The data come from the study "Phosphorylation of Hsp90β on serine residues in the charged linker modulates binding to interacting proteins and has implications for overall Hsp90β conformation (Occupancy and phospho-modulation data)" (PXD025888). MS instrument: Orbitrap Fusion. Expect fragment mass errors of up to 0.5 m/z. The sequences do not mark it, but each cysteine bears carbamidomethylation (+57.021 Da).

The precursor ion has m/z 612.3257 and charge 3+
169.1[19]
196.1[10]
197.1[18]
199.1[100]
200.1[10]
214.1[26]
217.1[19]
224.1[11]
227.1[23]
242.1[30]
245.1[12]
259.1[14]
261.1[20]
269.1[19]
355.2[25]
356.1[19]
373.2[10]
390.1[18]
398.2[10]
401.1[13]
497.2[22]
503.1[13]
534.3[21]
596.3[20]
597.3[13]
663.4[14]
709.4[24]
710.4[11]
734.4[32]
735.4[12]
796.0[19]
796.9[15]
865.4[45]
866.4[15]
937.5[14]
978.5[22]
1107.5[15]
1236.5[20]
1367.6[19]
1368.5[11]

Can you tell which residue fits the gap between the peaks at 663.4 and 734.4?
The step is 71.0; alanine (A) has residue mass 71.0 and matches it.

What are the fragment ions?
* 269.1 = y2 +NK[Label:13C(6)15N(2)]
* 398.2 = y3 +E
* 534.3 = y4 +K[Label:13C(6)15N(2)]
* 663.4 = y5 +E
* 734.4 = y6 +A
* 865.4 = y7 +M
* 978.5 = y8 +I
* 1107.5 = y9 +E
* 1236.5 = y10 +E
* 1367.6 = y11 +M
* 227.1 = b2 +LI
* 355.2 = b3 +Q
* 796.0 = y13-H2O^2
* 199.1 = a2
* 735.4 = y6 13C
* 866.4 = y7 13C
* 1368.5 = y11 13C

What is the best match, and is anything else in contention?
LIQLMEEIMAEK[Label:13C(6)15N(2)]ENK[Label:13C(6)15N(2)] (99%)

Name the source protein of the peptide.
Probable ATP-dependent RNA helicase DDX17 (DDX17, Q92841), residues 406 to 420.